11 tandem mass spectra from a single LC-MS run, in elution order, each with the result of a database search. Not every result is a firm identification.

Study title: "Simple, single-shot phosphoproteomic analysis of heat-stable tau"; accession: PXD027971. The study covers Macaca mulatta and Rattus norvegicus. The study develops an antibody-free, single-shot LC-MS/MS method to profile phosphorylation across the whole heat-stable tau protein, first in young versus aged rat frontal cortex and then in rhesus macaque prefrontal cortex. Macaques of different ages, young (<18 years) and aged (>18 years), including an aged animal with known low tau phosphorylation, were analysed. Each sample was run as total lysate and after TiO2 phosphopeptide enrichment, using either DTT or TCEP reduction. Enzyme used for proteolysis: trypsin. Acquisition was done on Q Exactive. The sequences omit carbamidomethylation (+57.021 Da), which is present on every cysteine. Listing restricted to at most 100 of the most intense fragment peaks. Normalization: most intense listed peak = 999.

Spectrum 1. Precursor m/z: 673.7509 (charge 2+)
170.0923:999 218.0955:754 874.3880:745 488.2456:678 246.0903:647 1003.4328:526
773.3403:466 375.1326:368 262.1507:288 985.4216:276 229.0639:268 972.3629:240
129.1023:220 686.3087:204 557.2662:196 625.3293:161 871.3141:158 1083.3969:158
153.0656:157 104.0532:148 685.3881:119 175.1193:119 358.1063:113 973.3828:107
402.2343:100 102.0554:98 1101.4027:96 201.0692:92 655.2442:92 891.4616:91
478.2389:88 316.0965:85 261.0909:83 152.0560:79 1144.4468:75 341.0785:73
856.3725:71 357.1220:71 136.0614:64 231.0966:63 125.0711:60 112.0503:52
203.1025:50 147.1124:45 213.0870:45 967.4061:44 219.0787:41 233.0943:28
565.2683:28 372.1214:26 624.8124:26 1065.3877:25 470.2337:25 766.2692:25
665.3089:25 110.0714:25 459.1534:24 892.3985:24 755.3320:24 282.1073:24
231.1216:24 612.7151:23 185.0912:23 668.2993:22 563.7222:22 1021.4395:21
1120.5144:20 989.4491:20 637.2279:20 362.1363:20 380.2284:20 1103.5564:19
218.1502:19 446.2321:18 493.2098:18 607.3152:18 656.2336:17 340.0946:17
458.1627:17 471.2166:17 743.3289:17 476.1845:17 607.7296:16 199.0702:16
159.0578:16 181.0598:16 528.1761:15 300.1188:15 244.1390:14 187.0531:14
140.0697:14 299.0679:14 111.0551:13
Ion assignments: [(102.0554, "imm. E"), (104.0532, "imm. M"), (175.1193, "y1"), (203.1025, "int(ET-28)"), (213.0870, "int(ET-18)"), (218.0955, "a2"), (229.0639, "b2-17"), (231.0966, "int(ET)"), (233.0943, "int(ME-28)"), (244.1390, "y2-18"), (246.0903, "b2"), (261.0909, "int(ME)"), (262.1507, "y2"), (357.1220, "b3-18"), (358.1063, "b3-17"), (362.1363, "int(MET)"), (375.1326, "b3"), (459.1534, "b4-17"), (470.2337, "y4-18"), (471.2166, "y4-17"), (476.1845, "b4"), (488.2456, "y4"), (557.2662, "y5-98"), (607.7296, "y10-18(2+)"), (637.2279, "y5-18"), (655.2442, "y5"), (686.3087, "y6-98"), (766.2692, "y6-18"), (773.3403, "y7-98"), (871.3141, "y7"), (874.3880, "y8-98"), (972.3629, "y8"), (1003.4328, "y9-98"), (1083.3969, "y9-18"), (1101.4027, "y9")]
Match: NMETSES(ph)PESR
Estimated probability: 99%
Also possible: -

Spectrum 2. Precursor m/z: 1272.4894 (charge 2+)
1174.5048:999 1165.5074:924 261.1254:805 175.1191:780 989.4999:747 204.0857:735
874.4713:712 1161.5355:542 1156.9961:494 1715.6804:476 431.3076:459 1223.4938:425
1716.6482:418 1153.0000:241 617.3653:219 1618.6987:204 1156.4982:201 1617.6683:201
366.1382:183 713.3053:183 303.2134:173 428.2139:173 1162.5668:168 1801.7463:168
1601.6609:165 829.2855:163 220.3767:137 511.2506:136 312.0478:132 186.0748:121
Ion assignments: [(175.1191, "y1"), (303.2134, "y2"), (428.2139, "b5-98"), (431.3076, "y3"), (617.3653, "y5"), (829.2855, "b8"), (874.4713, "y7"), (989.4999, "y8"), (1161.5355, "y10"), (1223.4938, "precursor-98(2+)"), (1617.6683, "y14-98"), (1715.6804, "y14")]
Match: TGVTS(ph)TSDS(ph)EEEGDDQEGEKKR
Estimated probability: 40%
Also possible: TGVT(ph)STSDS(ph)EEEGDDQEGEKKR [10%]; TGVTSTS(ph)DS(ph)EEEGDDQEGEKKR [10%]; T(ph)GVTSTSDS(ph)EEEGDDQEGEKKR [10%]; something else [30%]
Same sequence; the site is what is uncertain.

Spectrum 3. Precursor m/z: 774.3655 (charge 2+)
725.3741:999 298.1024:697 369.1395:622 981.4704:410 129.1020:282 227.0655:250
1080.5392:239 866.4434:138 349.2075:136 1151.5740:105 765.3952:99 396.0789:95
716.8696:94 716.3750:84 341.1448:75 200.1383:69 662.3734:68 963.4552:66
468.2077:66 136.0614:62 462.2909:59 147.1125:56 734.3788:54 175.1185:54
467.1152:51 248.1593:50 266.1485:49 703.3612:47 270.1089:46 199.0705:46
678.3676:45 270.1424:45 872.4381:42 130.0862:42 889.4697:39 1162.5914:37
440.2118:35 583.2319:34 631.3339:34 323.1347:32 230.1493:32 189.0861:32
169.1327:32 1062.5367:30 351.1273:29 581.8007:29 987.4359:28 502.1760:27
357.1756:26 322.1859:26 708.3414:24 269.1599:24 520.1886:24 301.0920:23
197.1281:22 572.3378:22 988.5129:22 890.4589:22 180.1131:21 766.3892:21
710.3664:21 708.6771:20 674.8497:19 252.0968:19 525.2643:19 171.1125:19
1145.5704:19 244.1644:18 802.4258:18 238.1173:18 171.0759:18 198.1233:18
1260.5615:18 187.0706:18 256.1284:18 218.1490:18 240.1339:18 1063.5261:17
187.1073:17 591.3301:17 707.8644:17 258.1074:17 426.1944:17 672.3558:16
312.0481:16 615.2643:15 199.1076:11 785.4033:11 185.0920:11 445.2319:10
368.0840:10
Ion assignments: [(171.0759, "b2-18"), (175.1185, "y1"), (189.0861, "b2"), (270.1424, "b3-18"), (322.1859, "y2"), (357.1756, "b4-18"), (445.2319, "y8-98(2+)"), (581.8007, "y11-98(2+)"), (631.3339, "y12-98(2+)"), (662.3734, "y5"), (674.8497, "y13-98(2+)"), (725.3741, "precursor-98(2+)"), (802.4258, "y7-98"), (987.4359, "y8"), (1162.5914, "y11-98"), (1260.5615, "y11")]
Match: TSVSSVSAS(ph)PSRFR
Estimated probability: 85%
Also possible: TSVSSVS(ph)ASPSRFR [10%]; TSVSSVSASPS(ph)RFR [5%]
Same sequence; the site is what is uncertain.

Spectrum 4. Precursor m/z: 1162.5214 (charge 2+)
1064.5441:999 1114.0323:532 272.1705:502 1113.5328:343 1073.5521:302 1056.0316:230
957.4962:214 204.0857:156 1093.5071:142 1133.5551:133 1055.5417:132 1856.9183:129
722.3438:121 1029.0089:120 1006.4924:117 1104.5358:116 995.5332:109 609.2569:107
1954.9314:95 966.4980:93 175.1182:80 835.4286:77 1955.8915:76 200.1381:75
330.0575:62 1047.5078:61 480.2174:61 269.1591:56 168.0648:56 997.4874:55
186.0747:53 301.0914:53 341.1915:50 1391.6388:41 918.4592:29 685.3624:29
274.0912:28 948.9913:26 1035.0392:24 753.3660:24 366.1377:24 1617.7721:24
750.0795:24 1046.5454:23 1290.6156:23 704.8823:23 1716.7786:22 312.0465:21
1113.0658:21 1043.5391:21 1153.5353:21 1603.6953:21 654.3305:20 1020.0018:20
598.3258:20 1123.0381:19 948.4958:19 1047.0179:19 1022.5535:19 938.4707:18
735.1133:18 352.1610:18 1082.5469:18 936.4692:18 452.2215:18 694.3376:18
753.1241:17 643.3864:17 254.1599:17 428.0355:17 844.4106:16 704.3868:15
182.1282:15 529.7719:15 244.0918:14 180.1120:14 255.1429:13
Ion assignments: [(175.1182, "y1"), (254.1599, "y2-18"), (255.1429, "y2-17"), (272.1705, "y2"), (341.1915, "y3-98"), (352.1610, "b3"), (452.2215, "a5"), (480.2174, "b5"), (598.3258, "y6-98"), (609.2569, "b6"), (685.3624, "y7-98"), (722.3438, "b7"), (835.4286, "b8"), (918.4592, "b9-18"), (936.4692, "b9"), (995.5332, "y10-98"), (1006.4924, "y19-98(2+)"), (1047.5078, "b10-17"), (1064.5441, "b10"), (1093.5071, "y10"), (1113.5328, "precursor-98(2+)"), (1114.0323, "precursor-98(2+) 13C"), (1133.5551, "b11-98"), (1391.6388, "y13-98"), (1617.7721, "b16-98")]
Match: VDHGAEIITQS(ph)PGRSSVAS(ph)PR
Estimated probability: 98%
Also possible: -

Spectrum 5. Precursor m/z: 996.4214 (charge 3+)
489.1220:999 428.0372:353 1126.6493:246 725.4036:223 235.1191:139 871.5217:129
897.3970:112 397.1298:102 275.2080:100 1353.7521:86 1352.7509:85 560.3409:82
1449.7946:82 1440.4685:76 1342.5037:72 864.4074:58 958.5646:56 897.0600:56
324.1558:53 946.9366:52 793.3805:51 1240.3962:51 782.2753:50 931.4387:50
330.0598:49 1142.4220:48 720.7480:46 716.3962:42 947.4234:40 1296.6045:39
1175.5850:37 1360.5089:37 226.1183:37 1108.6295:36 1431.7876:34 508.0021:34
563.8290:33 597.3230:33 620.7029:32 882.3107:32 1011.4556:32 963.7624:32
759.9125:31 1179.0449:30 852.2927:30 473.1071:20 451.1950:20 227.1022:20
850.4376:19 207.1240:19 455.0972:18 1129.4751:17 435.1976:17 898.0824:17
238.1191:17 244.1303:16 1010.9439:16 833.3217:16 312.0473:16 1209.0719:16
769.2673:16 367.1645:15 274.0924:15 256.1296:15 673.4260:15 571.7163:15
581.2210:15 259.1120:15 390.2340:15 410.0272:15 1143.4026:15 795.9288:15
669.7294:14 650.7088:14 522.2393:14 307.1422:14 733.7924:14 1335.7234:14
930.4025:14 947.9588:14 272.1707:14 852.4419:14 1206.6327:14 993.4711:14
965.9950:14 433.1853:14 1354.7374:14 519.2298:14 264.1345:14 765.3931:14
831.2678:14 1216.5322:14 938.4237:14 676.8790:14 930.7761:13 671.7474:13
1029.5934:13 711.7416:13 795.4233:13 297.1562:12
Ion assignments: [(238.1191, "int(PAS-18)"), (256.1296, "int(PAS)"), (275.2080, "y2"), (324.1558, "int(PPE)"), (390.2340, "y3"), (435.1976, "b4"), (560.3409, "y5"), (563.8290, "y11(2+)"), (597.3230, "int(PTIGLD)"), (650.7088, "b11(2+)"), (673.4260, "y6"), (676.8790, "y13(2+)"), (716.3962, "y14-18(2+)"), (720.7480, "b13-98(2+)"), (725.4036, "y14(2+)"), (759.9125, "y15-98(2+)"), (769.2673, "b14-98(2+)"), (795.4233, "y16-98(2+)"), (795.9288, "y16-98(2+) 13C"), (871.5217, "y8"), (882.3107, "b16-98(2+)"), (958.5646, "y9"), (963.7624, "precursor-98(3+)"), (1029.5934, "y10"), (1108.6295, "y11-18"), (1126.6493, "y11"), (1335.7234, "y13-17"), (1352.7509, "y13"), (1353.7521, "y13 13C"), (1431.7876, "y14-18"), (1440.4685, "b13-98"), (1449.7946, "y14")]
Match: AEPHS(ph)EDDSHDAS(ph)PPEPASPTIGLDKK
Estimated probability: 50%
Also possible: AEPHSEDDS(ph)HDAS(ph)PPEPASPTIGLDKK [50%]
Same sequence; the site is what is uncertain.

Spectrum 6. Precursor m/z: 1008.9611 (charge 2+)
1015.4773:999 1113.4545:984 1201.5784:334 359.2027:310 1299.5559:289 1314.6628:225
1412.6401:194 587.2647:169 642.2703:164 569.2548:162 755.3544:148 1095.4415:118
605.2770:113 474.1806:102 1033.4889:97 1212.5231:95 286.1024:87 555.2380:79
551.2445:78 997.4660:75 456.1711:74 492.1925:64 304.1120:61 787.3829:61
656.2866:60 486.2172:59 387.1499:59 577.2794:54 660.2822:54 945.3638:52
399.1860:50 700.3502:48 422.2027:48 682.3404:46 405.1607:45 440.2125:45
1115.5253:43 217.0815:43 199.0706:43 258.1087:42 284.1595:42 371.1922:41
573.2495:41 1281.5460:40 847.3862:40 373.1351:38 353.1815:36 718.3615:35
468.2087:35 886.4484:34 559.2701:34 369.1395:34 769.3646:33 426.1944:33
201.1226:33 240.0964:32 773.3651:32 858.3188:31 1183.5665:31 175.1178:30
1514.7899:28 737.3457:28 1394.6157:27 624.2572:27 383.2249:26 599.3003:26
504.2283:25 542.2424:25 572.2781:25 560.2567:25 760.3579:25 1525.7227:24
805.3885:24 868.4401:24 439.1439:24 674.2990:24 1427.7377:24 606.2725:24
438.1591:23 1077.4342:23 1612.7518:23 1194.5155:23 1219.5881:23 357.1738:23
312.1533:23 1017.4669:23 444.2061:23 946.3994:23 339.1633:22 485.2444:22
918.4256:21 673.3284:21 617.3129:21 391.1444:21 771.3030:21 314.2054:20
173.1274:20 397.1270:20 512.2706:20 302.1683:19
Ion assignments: [(173.1274, "int(SI-28)"), (175.1178, "y1"), (199.0706, "int(SE-18)"), (201.1226, "int(SI)"), (217.0815, "int(SE)"), (258.1087, "b3-18"), (284.1595, "int(SVP)"), (286.1024, "int(SSE-18)"), (304.1120, "int(SSE)"), (314.2054, "int(SII)"), (359.2027, "y3"), (387.1499, "b4-18"), (391.1444, "int(SSES)"), (405.1607, "b4"), (444.2061, "int(PASST)"), (474.1806, "b5-18"), (485.2444, "y5-98"), (492.1925, "b5"), (572.2781, "y6-98"), (577.2794, "a6"), (587.2647, "b6-18"), (605.2770, "b6"), (673.3284, "y7-98"), (700.3502, "b7-18"), (718.3615, "b7"), (760.3579, "y8-98"), (771.3030, "y7"), (787.3829, "b8-18"), (805.3885, "b8"), (847.3862, "y9-98"), (886.4484, "b9-18"), (918.4256, "y10-98"), (945.3638, "y9"), (1015.4773, "y11-98"), (1095.4415, "y11-18"), (1113.4545, "y11"), (1194.5155, "y12-18"), (1201.5784, "y13-98"), (1212.5231, "y12"), (1281.5460, "y13-18"), (1299.5559, "y13"), (1314.6628, "y14-98"), (1394.6157, "y14-18"), (1412.6401, "y14"), (1427.7377, "y15-98"), (1514.7899, "y16-98"), (1525.7227, "y15"), (1612.7518, "y16")]
Match: TSSESIISVPASSTSGS(ph)PSR
Estimated probability: 95%
Also possible: -

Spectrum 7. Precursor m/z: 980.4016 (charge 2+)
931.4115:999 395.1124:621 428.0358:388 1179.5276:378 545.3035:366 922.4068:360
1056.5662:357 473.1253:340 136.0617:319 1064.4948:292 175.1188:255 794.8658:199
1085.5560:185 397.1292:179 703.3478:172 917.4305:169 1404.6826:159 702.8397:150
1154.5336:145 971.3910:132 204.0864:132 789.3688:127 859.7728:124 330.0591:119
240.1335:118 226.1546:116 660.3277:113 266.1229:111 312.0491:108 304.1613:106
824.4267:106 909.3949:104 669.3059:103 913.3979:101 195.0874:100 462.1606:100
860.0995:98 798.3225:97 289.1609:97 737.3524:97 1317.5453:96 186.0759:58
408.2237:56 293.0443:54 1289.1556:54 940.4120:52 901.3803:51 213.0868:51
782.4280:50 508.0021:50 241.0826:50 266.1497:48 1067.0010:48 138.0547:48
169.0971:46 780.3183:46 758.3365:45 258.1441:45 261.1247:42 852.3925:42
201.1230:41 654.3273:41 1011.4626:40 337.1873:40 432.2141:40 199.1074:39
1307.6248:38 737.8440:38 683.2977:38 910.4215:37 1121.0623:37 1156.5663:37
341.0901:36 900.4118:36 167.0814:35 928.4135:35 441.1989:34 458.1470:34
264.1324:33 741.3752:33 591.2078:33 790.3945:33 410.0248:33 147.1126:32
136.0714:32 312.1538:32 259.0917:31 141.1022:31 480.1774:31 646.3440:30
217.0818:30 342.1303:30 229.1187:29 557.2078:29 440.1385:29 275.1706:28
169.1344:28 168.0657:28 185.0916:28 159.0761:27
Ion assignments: [(159.0761, "b2"), (175.1188, "y1"), (304.1613, "y2"), (432.2141, "y3"), (440.1385, "b8-17(2+)"), (458.1470, "b5-98"), (545.3035, "y4"), (660.3277, "y5"), (683.2977, "b7-98"), (702.8397, "y11(2+)"), (703.3478, "y11(2+) 13C"), (737.3524, "y12-98(2+)"), (789.3688, "y6"), (794.8658, "y13-98(2+)"), (798.3225, "b8-98"), (852.3925, "y14-98(2+)"), (900.4118, "y7-17"), (901.3803, "y14(2+)"), (917.4305, "y7"), (931.4115, "precursor-98(2+)"), (971.3910, "precursor-18(2+)"), (1064.4948, "y8"), (1179.5276, "y9"), (1307.6248, "y10"), (1317.5453, "b12-98"), (1404.6826, "y11")]
Match: GTDDS(ph)PKDFQEDLQER
Estimated probability: 99%
Also possible: -

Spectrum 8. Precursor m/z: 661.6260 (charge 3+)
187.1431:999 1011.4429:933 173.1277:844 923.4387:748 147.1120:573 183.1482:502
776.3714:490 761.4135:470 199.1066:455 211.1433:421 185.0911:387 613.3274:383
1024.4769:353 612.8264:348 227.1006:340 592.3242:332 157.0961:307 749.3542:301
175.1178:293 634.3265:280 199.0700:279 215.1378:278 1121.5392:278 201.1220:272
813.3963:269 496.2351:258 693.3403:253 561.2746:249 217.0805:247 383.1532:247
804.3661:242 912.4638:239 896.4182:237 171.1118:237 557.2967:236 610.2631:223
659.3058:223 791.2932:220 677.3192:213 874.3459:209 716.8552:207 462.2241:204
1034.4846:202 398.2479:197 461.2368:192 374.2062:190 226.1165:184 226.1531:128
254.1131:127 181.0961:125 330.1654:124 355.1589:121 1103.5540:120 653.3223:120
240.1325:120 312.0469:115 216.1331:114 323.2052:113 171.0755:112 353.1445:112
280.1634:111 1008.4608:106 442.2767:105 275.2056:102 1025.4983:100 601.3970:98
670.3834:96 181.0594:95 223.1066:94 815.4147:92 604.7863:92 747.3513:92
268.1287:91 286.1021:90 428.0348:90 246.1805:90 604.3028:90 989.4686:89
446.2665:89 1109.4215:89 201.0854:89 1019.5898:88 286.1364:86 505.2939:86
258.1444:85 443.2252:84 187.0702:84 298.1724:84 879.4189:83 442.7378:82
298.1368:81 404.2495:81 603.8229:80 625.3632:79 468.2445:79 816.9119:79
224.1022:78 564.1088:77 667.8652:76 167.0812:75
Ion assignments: [(147.1120, "y1"), (199.0700, "b2-18"), (217.0805, "b2"), (240.1325, "int(SAV-18)"), (246.1805, "y2"), (258.1444, "int(SAV)"), (268.1287, "int(SPT-18)"), (280.1634, "int(SPL-18)"), (286.1021, "b3-18"), (286.1364, "int(SPT)"), (298.1724, "int(SPL)"), (374.2062, "int(PLY)"), (383.1532, "b4-18"), (404.2495, "y4"), (461.2368, "int(SPLY)"), (462.2241, "y9-98(2+)"), (496.2351, "b5-18"), (505.2939, "y5"), (561.2746, "y11-98(2+)"), (592.3242, "y6"), (604.7863, "y12-98(2+)"), (610.2631, "y11(2+)"), (659.3058, "b6-18"), (677.3192, "b6"), (776.3714, "y8-98"), (874.3459, "y8"), (923.4387, "y9-98"), (1024.4769, "y10-98"), (1121.5392, "y11-98")]
Match: ESSPLYSPTFS(ph)DSTSAVK
Estimated probability: 95%
Also possible: -

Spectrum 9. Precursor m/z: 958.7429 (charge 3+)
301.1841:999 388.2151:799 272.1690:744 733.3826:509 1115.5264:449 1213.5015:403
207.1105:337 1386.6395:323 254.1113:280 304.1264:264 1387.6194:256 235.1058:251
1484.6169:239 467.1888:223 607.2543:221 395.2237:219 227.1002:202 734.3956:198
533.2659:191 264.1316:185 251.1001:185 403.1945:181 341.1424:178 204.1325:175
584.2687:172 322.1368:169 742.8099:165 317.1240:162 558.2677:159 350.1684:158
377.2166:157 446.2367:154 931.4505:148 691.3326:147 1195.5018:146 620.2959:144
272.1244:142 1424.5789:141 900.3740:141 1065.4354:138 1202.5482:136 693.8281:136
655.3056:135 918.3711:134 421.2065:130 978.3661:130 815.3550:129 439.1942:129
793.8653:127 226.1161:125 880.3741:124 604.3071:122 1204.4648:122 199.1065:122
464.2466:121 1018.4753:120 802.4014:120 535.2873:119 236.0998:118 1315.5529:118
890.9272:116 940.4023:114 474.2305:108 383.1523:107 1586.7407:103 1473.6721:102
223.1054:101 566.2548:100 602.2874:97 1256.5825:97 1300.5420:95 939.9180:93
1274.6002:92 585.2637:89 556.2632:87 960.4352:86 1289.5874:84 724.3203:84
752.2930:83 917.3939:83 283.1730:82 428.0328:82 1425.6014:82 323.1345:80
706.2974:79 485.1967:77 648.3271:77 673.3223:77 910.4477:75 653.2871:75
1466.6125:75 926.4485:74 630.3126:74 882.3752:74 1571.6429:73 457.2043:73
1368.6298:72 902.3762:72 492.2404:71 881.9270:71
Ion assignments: [(199.1065, "int(PT)"), (204.1325, "y2"), (207.1105, "a2"), (223.1054, "int(YS-28)"), (235.1058, "b2"), (251.1001, "int(YS)"), (283.1730, "y3-18"), (301.1841, "y3"), (304.1264, "b3-18"), (322.1368, "b3"), (350.1684, "int(SYV)"), (388.2151, "y4"), (395.2237, "int(PPLS)"), (421.2065, "int(SYVA)"), (457.2043, "a4"), (467.1888, "b4-18"), (485.1967, "b4"), (535.2873, "y5"), (558.2677, "y11-98(2+)"), (566.2548, "b5-18"), (584.2687, "b5"), (607.2543, "y11(2+)"), (655.3056, "b6"), (693.8281, "y14-98(2+)"), (724.3203, "b7-18"), (733.3826, "y7"), (742.8099, "y14(2+)"), (802.4014, "y8-98"), (882.3752, "y8-18"), (890.9272, "y18-98(2+)"), (900.3740, "y8"), (931.4505, "y9-98"), (939.9180, "y18(2+)"), (1018.4753, "y10-98"), (1115.5264, "y11-98"), (1195.5018, "y23(2+)"), (1202.5482, "y12-98"), (1213.5015, "y11"), (1289.5874, "y13-98"), (1300.5420, "y12"), (1386.6395, "y14-98"), (1466.6125, "y14-18"), (1473.6721, "y15-98"), (1484.6169, "y14"), (1571.6429, "y15"), (1586.7407, "y16-98")]
Match: AYSYVASSS(ph)PPLSPSSPSES(ph)PTFSPGK
Estimated probability: 70%
Also possible: AYSYVAS(ph)SSPPLSPSSPSES(ph)PTFSPGK [15%]; AYSYVASS(ph)SPPLSPSSPSES(ph)PTFSPGK [10%]
Same sequence; the site is what is uncertain.

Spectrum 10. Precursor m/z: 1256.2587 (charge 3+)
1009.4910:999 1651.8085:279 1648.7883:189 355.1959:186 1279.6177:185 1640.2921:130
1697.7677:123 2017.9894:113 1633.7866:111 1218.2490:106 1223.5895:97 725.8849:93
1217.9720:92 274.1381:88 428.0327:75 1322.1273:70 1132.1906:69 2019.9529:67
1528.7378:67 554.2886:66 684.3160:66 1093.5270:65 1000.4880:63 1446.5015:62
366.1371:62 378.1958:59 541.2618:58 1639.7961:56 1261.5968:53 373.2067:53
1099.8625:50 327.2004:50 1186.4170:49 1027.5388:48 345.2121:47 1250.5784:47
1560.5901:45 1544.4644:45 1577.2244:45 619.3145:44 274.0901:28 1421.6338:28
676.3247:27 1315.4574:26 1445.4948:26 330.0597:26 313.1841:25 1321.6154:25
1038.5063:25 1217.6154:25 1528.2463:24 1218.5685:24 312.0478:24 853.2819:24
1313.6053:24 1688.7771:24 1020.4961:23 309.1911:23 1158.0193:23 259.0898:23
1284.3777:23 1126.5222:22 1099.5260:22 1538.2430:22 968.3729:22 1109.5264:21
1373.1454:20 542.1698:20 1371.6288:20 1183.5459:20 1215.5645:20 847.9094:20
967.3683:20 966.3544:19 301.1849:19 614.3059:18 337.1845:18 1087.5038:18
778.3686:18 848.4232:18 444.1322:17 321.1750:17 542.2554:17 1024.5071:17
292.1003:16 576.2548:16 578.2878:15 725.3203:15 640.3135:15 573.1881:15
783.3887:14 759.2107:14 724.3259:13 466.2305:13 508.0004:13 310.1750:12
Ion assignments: [(259.0898, "int(EE)"), (274.1381, "b3"), (309.1911, "int(KTP-18)"), (313.1841, "int(PSK)"), (327.2004, "int(KTP)"), (345.2121, "a4"), (355.1959, "b4-18"), (373.2067, "b4"), (554.2886, "b12-17(2+)"), (614.3059, "b7"), (676.3247, "y6"), (724.3259, "int(PPEEDR)"), (725.8849, "y12(2+)"), (783.3887, "y13(2+)"), (847.9094, "y14(2+)"), (1000.4880, "y9-18"), (1009.4910, "y17(2+)"), (1027.5388, "b11"), (1223.5895, "precursor-98(3+)"), (1250.5784, "precursor-17(3+)"), (1313.6053, "y22-17(2+)"), (1321.6154, "y23-98(2+)"), (1322.1273, "y23-98(2+) 13C"), (1528.2463, "y27-98(2+)"), (1528.7378, "y26(2+)"), (1577.2244, "y27(2+)"), (1639.7961, "b31-98(2+)"), (1640.2921, "b31-98(2+) 13C"), (1648.7883, "y30-98(2+)"), (1651.8085, "b17-98"), (1688.7771, "b31(2+)"), (1697.7677, "y30(2+)"), (2017.9894, "y17")]
Match: ATTVPGSPSKTPEEVST(ph)PPEEDRLYLQTPTSSER
Estimated probability: 75%
Also possible: ATTVPGSPSKTPEEVS(ph)TPPEEDRLYLQTPTSSER [10%]
Same sequence; the site is what is uncertain.

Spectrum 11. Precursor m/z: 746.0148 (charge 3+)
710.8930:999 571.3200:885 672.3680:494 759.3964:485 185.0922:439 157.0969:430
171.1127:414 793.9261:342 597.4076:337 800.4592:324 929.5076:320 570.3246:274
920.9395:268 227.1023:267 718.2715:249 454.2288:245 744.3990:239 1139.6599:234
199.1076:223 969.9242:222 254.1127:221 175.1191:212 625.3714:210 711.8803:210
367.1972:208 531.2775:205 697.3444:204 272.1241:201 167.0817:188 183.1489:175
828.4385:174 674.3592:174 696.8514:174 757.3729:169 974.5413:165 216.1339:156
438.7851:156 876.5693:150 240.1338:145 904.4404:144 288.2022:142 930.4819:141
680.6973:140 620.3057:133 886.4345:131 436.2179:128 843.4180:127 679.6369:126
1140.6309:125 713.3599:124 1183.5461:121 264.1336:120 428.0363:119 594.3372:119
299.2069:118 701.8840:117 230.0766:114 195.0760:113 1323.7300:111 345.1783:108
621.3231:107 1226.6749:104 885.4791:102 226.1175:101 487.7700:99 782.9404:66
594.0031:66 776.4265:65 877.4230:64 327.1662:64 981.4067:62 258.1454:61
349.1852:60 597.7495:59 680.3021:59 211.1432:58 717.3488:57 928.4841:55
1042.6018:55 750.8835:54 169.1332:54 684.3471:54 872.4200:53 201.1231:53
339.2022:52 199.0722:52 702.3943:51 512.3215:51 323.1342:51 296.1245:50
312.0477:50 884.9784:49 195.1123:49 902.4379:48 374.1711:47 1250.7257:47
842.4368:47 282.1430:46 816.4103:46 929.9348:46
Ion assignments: [(157.0969, "a2"), (167.0817, "b2-18"), (171.1127, "int(LG)"), (175.1191, "y1"), (183.1489, "int(PI-28)"), (185.0922, "b2"), (195.1123, "int(PP)"), (199.1076, "int(TP)"), (201.1231, "int(SL)"), (211.1432, "int(PI)"), (240.1338, "int(EK-18)"), (254.1127, "b3-18"), (258.1454, "int(EK)"), (264.1336, "int(PPS-18)"), (272.1241, "b3"), (282.1430, "int(PPS)"), (367.1972, "b4-18"), (454.2288, "b5-98"), (570.3246, "y10(2+)"), (571.3200, "y5"), (621.3231, "int(PPSPIE)"), (672.3680, "y6"), (701.8840, "y13-18(2+)"), (710.8930, "y13(2+)"), (713.3599, "precursor-98(3+)"), (793.9261, "y15-98(2+)"), (800.4592, "y7"), (877.4230, "y16-98(2+)"), (929.5076, "y8"), (1226.6749, "y11"), (1323.7300, "y12")]
Match: SPSLS(ph)PS(ph)PPSPIEKTPLGER
Estimated probability: 90%
Also possible: S(ph)PSLSPS(ph)PPSPIEKTPLGER [5%]
Same sequence; the site is what is uncertain.